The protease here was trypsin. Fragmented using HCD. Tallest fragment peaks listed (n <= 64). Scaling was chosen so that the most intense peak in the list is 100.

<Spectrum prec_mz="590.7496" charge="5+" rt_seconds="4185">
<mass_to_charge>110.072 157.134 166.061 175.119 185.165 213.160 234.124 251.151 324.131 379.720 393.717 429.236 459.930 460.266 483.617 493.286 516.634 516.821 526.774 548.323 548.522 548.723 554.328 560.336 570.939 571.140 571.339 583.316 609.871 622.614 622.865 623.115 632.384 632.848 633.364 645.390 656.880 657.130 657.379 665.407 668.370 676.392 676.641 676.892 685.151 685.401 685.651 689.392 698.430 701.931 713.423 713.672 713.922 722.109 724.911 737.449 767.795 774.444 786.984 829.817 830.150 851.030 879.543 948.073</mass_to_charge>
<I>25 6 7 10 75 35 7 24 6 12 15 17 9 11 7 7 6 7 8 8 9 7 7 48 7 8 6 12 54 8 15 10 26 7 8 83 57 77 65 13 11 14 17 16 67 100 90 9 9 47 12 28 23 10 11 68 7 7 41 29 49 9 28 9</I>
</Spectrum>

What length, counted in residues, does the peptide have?
27 residues long.

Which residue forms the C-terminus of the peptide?
Arginine, R.

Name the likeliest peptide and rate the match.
{"VILHGEHAVVHGKVALAVSLNLRTFLR": "99%"}

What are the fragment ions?
imm. H (110.072), y1+ (175.119), a2+ (185.165), b2+ (213.160), int(LH) (251.151), int(HGE) (324.131), b7++ (393.717), b8++ (429.236), b13+++ (459.930), b13+++ isotope (460.266), b15+++ (516.634), y8++ (516.821), y25^5 (548.323), y25^5 isotope (548.522), y25^5 2nd isotope (548.723), b16+++ (554.328), y9++ (560.336), y26^5 (570.939), y26^5 isotope (571.140), y26^5 2nd isotope (571.339), y10++ (609.871), y17+++ (632.384), y11++ (645.390), y18+++ (665.407), b13++ (689.392), y19+++ (698.430), y12++ (701.931), y20+++ (722.109), y13++ (737.449), y21+++ (767.795), b15++ (774.444), y14++ (786.984), y23+++ (829.817), y23+++ isotope (830.150), y15++ (851.030), y16++ (879.543), y17++ (948.073)